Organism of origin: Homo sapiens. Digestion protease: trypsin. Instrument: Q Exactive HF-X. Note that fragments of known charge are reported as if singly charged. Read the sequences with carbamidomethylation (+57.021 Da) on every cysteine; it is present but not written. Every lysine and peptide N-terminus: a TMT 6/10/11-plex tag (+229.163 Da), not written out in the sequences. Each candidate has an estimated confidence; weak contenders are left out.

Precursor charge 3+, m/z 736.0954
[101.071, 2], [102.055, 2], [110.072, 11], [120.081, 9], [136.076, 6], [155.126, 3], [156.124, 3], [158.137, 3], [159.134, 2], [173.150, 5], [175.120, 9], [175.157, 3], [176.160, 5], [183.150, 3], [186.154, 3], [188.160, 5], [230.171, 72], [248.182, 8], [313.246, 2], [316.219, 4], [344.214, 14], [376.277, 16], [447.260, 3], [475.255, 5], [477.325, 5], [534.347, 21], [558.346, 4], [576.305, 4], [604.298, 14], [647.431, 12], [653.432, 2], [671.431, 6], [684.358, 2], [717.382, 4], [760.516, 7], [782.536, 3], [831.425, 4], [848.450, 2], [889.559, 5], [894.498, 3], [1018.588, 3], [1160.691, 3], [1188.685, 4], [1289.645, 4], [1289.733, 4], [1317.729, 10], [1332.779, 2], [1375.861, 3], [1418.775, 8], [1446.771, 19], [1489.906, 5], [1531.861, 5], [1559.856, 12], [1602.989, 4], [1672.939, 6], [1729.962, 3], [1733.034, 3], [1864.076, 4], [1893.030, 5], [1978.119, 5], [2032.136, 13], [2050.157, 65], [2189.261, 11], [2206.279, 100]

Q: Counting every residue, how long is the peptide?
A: 13 residues.

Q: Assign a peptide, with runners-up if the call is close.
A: NMEINKEELLGTK
How sure: firm

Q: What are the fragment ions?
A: y1 at 376.277, y2 at 477.325, y3 at 534.347, y4 at 647.431, y5 at 760.516, y6 at 889.559, y8 at 1375.861, y9 at 1489.906, y10 at 1602.989, b1 at 344.214, b2 at 475.255, b3 at 604.298, b4 at 717.382, b5 at 831.425, b6 at 1188.685, b7 at 1317.729, b8 at 1446.771, b9 at 1559.856, b10 at 1672.939, b11 at 1729.962, a1 at 316.219, a2 at 447.260, a3 at 576.305, a6 at 1160.691, a7 at 1289.733, a8 at 1418.775, a9 at 1531.861, prec at 2206.279, immonium E at 102.055, whole tag at 230.171